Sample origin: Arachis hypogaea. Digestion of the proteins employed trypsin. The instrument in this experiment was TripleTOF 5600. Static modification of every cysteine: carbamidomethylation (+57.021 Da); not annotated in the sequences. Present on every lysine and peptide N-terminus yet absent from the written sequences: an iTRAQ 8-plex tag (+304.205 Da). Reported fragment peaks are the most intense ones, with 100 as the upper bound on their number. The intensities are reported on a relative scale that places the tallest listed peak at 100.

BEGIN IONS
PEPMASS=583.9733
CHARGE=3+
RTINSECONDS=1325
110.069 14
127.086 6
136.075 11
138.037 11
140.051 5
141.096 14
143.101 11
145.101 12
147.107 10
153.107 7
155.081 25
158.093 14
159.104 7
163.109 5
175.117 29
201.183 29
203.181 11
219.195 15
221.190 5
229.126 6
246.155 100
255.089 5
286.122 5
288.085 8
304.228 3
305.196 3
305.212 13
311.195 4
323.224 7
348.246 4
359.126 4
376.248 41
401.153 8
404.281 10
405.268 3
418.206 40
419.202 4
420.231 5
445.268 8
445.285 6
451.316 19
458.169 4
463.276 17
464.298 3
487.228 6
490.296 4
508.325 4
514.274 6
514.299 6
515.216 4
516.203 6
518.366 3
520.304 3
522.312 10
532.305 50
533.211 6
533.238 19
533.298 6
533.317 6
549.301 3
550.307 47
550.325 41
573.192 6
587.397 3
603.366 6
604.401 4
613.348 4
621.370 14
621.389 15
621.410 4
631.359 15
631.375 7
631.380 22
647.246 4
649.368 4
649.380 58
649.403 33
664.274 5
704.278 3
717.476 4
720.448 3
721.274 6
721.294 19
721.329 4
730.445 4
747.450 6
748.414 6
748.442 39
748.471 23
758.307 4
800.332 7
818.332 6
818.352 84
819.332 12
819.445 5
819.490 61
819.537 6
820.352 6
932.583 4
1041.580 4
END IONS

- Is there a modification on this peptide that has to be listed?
  Yes. On the peptide: deamidation on N11.

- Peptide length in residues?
  15 residues.

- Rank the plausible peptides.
  * ASSVVAIPGMN[Deamidated]GDAR, near certain, 99%

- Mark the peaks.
  internal PG-CO (127.086), internal PG (155.081), y1-NH3 (158.093), y1 (175.117), y2-NH3 (229.126), y2 (246.155), internal PGM (286.122), internal N[Deamidated]GD (288.085), tag ion (305.212), b1 (376.248), y4 (418.206), b2-H2O (445.268), internal PGMN[Deamidated]G (458.169), b2 (463.276), y5-H2O (515.216), y5-NH3 (516.203), a3 (522.312), b3-H2O (532.305), y5 (533.238), b3 (550.307), a4 (621.389), b4-H2O (631.375), y6-NH3 (647.246), b4 (649.380), y6 (664.274), y7-NH3 (704.278), y7 (721.294), b5-H2O (730.445), b5 (748.442), y8-H2O (800.332), y8 (818.352), b6 (819.490), b7 (932.583)